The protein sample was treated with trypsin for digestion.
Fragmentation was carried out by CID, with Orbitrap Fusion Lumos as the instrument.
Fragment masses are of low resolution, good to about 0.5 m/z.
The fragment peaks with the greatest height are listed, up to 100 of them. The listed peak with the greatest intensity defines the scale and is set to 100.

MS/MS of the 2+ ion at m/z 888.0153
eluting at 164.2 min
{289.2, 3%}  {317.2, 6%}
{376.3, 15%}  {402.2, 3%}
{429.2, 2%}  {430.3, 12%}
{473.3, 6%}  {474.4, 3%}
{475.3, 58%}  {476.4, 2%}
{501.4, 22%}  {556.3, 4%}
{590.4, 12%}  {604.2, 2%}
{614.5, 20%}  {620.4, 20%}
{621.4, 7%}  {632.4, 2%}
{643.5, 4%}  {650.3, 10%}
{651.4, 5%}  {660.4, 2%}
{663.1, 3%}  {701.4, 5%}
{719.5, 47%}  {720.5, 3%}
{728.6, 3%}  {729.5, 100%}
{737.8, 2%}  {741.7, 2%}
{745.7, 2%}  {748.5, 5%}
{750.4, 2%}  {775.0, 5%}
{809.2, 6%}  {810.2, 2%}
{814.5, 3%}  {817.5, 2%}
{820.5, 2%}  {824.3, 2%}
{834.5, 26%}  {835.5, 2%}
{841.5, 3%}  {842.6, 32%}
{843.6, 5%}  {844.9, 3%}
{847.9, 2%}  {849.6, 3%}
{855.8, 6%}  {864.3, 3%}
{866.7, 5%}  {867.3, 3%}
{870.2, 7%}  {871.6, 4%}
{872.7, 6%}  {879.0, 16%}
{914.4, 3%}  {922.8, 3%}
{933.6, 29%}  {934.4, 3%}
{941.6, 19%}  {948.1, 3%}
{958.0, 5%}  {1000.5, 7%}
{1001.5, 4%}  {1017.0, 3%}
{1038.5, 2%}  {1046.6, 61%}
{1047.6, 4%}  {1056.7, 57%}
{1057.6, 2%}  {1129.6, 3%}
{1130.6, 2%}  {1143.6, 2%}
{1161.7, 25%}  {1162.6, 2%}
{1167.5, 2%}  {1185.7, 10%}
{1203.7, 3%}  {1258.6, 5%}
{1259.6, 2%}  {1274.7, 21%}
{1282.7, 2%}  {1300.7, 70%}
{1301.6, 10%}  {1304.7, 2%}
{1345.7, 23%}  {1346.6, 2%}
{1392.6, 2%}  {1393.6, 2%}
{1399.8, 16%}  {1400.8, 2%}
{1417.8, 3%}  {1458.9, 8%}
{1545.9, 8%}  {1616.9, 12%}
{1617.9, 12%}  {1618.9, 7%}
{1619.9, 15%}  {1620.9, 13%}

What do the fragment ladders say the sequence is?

The precursor's neutral mass is 1774.016 Da, given m/z 888.0153 and charge 2+.

y ladder from the C-terminus, baseline water + proton = 19.018:
y1 376.3: +357.3 = K(+229.16)
y2 475.3: +99.0 = V
y3 590.4: +115.1 = D
y4 719.5: +129.1 = E
y5 834.5: +115.0 = D
y6 933.6: +99.1 = V
y7 1046.6: +113.0 = L/I
y8 1161.7: +115.1 = D
y9 1274.7: +113.0 = L/I
y10 1345.7: +71.0 = A
y11 1458.9: +113.2 = L/I
Remaining mass between the last y ion and MH+: 316.1 = S with the terminal +229.16

For the b series, read from the N-terminus and start from a proton (1.007):
b1 317.2: +316.2 = S with the terminal +229.16
b2 430.3: +113.1 = L/I
b3 501.4: +71.1 = A
b4 614.5: +113.1 = L/I
b5 729.5: +115.0 = D
b6 842.6: +113.1 = L/I
b7 941.6: +99.0 = V
b8 1056.7: +115.1 = D
b9 1185.7: +129.0 = E
b10 1300.7: +115.0 = D
b11 1399.8: +99.1 = V
The last b ion falls 357.2 short of MH+ minus water, which corresponds to K(+229.16)

The matching peptide is [+229.1629]-SLALDIVDEDVK[+229.1629]; 1774.013 Da is its calculated mass. The masses do not tell L from I, so that choice is not read from the ladders.

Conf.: 99%
Interpreted peaks: 376.3: y1 +K[+229.1629], 475.3: y2 +V, 590.4: y3 +D, 719.5: y4 +E, 834.5: y5 +D, 933.6: y6 +V, 1046.6: y7 +I, 1161.7: y8 +D, 1274.7: y9 +L, 1345.7: y10 +A, 1458.9: y11 +L, 317.2: b1 +[+229.1629]-S, 430.3: b2 +L, 501.4: b3 +A, 614.5: b4 +L, 729.5: b5 +D, 842.6: b6 +I, 941.6: b7 +V, 1056.7: b8 +D, 1185.7: b9 +E, 1300.7: b10 +D, 1399.8: b11 +V, 817.5: y5-NH3, 1143.6: y8-H2O, 1282.7: b10-H2O, 289.2: a1, 402.2: a2, 473.3: a3, 814.5: a6, 879.0: p-H2O^2+, 476.4: y2 isotope, 720.5: y4 isotope, 835.5: y5 isotope, 843.6: b6 isotope, 934.4: y6 isotope, 1047.6: y7 isotope, 1057.6: b8 isotope, 1162.6: y8 isotope, 1301.6: b10 isotope, 1346.6: y10 isotope, 1400.8: b11 isotope